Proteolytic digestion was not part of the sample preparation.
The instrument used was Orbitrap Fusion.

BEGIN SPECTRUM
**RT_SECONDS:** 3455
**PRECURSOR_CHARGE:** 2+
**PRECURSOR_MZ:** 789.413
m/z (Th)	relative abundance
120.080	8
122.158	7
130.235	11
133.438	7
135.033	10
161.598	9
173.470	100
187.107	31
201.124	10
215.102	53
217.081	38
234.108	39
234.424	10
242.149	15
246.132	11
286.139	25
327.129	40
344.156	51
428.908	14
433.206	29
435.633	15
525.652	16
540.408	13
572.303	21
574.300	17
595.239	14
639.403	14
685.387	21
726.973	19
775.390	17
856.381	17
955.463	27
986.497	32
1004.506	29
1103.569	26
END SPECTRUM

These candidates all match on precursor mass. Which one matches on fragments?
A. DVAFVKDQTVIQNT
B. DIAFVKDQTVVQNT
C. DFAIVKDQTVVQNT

A, i.e. DVAFVKDQTVIQNT.

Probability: 99%
Explained peaks: 234.11: y2 +NT, 215.10: b2 +DV, 286.14: b3 +A, 433.21: b4 +F, 775.39: b7 +VKD, 1004.51: b9 +QT, 1103.57: b10 +V, 217.08: y2-NH3, 344.16: y3-H2O, 986.50: b9-H2O, 187.11: a2, 201.12: int TV, 242.15: int IQ, 120.08: imm. F